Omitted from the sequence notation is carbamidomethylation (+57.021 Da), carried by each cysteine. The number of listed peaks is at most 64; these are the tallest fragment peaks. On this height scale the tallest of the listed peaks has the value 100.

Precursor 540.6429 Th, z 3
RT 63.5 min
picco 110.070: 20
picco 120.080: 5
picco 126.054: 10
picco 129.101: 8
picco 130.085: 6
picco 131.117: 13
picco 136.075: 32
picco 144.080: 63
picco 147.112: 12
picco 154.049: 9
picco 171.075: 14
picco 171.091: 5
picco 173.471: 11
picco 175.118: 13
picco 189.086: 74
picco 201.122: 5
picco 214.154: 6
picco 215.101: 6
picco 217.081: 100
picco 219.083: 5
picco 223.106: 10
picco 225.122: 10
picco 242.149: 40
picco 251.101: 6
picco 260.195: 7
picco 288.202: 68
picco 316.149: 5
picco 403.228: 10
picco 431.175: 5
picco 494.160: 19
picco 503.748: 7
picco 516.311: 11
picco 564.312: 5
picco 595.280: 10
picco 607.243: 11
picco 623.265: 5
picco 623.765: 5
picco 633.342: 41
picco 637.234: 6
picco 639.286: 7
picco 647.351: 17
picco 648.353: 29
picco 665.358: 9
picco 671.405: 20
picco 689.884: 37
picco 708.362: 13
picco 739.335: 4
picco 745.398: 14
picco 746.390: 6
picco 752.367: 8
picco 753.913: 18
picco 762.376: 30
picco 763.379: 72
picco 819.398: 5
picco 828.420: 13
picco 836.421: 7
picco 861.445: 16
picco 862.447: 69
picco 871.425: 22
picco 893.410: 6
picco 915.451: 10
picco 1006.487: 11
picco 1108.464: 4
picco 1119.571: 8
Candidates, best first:
1. IQIPRPEDPSNLIK (90%)
Elemental formula: C72H122N20O22
Theoretical neutral mass: 1618.9043 Da
Precursor mass error: +1.6 ppm
Intensity explained: 19%
Measured neutral mass: 1618.907 Da
Stretches of unproven order: P4-D8, P9-L12
Ions assigned: y1-H2O = 129.10; y1-NH3 = 130.09; y1 = 147.11; a2 = 214.15; b2-NH3 = 225.12; b2 = 242.15; y2 = 260.20; y11^2 = 633.34; y6 = 671.41; y12^2 = 689.88; y13-NH3^2 = 745.40; y13^2 = 753.91
Probably mixed in: SEVDMLDIR/2 at m/z 539.27, with y1 = 175.12; b2 = 217.08; y2 = 288.20; b3 = 316.15; y3 = 403.23; b4 = 431.18; y4 = 516.31; y5 = 647.35; y6 = 762.38; y7 = 861.45

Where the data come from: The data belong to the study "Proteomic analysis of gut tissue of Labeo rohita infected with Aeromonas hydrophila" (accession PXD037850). Sample: Labeo rohita. Sample conditions: material: intestine tissue; treatment: vehicle (PBS injection); time: 48 hours post infection. The peptides result from digestion with trypsin. Setup: Orbitrap Fusion, HCD.